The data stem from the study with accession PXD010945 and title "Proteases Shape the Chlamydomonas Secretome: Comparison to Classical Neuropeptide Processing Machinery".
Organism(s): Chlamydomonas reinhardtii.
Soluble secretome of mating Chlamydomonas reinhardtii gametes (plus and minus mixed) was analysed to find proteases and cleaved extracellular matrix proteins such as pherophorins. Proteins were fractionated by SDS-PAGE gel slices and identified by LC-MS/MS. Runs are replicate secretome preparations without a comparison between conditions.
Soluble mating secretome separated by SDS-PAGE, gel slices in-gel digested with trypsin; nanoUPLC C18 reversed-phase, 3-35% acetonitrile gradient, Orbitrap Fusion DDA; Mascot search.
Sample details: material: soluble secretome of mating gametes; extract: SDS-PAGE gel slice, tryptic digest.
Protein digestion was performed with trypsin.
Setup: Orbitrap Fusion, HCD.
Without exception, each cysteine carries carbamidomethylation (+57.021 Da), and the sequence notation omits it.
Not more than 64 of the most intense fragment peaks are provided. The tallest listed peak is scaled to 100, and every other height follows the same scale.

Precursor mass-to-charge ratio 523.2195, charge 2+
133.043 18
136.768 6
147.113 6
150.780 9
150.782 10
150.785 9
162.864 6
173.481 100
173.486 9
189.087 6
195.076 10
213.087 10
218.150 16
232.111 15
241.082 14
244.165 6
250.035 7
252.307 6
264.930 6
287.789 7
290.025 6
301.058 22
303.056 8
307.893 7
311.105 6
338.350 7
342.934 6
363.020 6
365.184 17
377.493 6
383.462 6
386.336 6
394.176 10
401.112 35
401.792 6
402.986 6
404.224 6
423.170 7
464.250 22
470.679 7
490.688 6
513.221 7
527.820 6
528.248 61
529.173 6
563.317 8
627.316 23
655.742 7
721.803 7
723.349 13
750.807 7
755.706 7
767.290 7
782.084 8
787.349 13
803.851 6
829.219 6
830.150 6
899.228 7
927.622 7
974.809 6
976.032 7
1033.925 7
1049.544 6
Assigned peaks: 133.043 immonium C(cam), 147.113 y(1), 218.150 y(2), 241.082 b(2)-H2O, 365.184 y(3), 394.176 y(6)^2+, 401.112 b(3)-H2O, 423.170 internal CVY, 464.250 y(4)-CH4SO, 528.248 y(4), 563.317 y(5)-CH4SO, 627.316 y(5), 723.349 y(6)-CH4SO, 787.349 y(6)
Interpretation: EECVYM(ox)AK
Posterior probability: 99%
Mass error: -1.1 ppm | Matched intensity: 36% | Bond coverage: 6 of 7 | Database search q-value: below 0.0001 | Species: Chlamydomonas reinhardtii | Observed mass: 1044.424 Da | Order not shown by the fragments: none